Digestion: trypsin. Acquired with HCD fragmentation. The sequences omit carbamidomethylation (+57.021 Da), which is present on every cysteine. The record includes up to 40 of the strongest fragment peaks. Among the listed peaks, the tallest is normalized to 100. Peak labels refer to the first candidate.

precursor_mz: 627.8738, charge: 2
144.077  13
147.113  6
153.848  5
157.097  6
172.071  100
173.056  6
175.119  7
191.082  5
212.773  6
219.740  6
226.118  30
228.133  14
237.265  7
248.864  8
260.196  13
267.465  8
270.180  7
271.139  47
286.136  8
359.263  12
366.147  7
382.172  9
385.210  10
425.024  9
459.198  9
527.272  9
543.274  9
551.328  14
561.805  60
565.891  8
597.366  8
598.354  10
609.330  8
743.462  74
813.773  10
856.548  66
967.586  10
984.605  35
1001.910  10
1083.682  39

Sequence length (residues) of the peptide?
The peptide is 11 residues long.

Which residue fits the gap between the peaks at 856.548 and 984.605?
The observed gap, 128.057, agrees with the residue mass of glutamine (Q), 128.059.

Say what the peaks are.
m/z 147.113: y1 +K
m/z 260.196: y2 +L
m/z 359.263: y3 +V
m/z 743.462: y7
m/z 856.548: y8 +I
m/z 984.605: y9 +Q
m/z 1083.682: y10 +V
m/z 172.071: b1 +(+43.01)-Q
m/z 271.139: b2 +V
m/z 967.586: y9-NH3
m/z 382.172: b3-NH3
m/z 144.077: a1
m/z 173.056: internal DG
m/z 228.133: internal VQ
m/z 270.180: internal GLV
m/z 385.210: internal DGLV

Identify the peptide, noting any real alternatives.
* (+43.01)-QVQIDGLVVLK [99%]

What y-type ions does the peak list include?
y1, y2, y3, y7, y8, y9 and y10.

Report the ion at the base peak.
m/z 172.071 is labelled b1, which refers to the first residue (Q), charge 1+.